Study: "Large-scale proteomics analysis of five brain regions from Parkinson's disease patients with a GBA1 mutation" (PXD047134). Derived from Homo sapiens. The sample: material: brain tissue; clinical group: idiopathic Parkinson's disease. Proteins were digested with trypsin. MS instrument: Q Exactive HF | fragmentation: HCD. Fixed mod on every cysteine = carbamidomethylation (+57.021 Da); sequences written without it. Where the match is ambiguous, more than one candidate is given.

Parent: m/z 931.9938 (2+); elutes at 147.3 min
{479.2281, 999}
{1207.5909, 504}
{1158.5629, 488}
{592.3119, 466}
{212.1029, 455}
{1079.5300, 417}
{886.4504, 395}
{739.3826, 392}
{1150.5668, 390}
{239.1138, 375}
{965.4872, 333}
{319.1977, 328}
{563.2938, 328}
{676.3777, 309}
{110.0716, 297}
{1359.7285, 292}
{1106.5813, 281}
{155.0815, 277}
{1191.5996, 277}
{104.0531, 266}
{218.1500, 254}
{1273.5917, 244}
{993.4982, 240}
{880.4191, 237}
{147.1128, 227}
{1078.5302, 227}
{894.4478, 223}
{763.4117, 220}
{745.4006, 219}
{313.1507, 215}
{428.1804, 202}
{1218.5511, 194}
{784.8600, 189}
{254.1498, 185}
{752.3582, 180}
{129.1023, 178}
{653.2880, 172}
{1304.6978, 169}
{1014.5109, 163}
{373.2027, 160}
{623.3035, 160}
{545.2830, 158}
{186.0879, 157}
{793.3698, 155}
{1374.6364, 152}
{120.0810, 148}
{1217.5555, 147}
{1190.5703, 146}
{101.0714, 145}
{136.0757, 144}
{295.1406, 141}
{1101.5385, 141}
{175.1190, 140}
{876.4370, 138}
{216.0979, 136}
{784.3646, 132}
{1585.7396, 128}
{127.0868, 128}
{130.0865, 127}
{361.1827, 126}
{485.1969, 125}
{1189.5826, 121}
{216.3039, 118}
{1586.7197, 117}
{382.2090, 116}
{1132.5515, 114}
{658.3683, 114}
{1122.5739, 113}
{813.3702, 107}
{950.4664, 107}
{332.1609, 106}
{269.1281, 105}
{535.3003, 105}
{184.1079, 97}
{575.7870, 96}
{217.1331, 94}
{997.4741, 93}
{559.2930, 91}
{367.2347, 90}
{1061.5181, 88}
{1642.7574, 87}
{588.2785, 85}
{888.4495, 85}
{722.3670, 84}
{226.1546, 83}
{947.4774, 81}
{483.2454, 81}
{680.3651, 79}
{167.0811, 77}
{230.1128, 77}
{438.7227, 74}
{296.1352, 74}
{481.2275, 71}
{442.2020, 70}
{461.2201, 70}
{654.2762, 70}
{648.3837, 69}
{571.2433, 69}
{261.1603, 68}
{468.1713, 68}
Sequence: VMNTLLIQDIYQQQR
Match confidence: fairly high, 90%
Alternatives: none close
PTMs: none
Molecular formula: C81H135N23O25S
Theoretical neutral mass: 1861.9720 Da
Share of listed intensity explained: 9%
Backbone bonds with an ion: 7 of 14
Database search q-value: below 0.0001
Order not shown by the fragments: V1-L5, D9-I10
Fragment annotation:
101.0714	immonium Q
104.0531	immonium M
136.0757	immonium Y
175.1190	y1+
559.2930	b5+
722.3670	y5+
950.4664	y7+
1061.5181	y8-NH3+
1078.5302	y8+
1191.5996	y9+
1304.6978	b11+